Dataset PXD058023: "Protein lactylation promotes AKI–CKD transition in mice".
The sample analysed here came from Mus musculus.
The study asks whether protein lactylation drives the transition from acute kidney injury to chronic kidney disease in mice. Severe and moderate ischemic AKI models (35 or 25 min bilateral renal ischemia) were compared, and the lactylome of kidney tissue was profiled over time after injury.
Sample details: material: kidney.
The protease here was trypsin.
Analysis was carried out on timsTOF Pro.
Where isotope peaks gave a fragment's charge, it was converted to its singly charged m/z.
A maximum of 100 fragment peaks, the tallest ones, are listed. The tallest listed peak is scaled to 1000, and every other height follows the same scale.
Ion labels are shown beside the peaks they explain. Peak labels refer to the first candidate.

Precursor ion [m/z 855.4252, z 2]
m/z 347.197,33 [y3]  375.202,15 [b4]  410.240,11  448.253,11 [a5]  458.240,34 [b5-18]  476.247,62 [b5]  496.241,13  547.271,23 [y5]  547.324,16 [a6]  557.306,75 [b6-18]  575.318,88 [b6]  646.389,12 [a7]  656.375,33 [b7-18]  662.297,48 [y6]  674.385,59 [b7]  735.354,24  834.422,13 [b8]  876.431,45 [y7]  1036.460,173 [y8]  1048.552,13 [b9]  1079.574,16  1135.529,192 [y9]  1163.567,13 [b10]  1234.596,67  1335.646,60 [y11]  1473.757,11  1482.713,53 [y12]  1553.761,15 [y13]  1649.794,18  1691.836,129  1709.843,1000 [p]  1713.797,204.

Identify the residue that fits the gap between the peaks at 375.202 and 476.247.
The match is threonine (T): gap 101.045, residue mass 101.048.

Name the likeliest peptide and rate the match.
1) VGAFTVVC[Carbamidomethyl]K[hydroxyisobutyryl]DAEEAK: fairly high

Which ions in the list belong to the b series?
b4, b5, b6, b7, b8, b9 and b10.

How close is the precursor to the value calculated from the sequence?
The computed m/z is 855.4244; the error is therefore +1.0 ppm.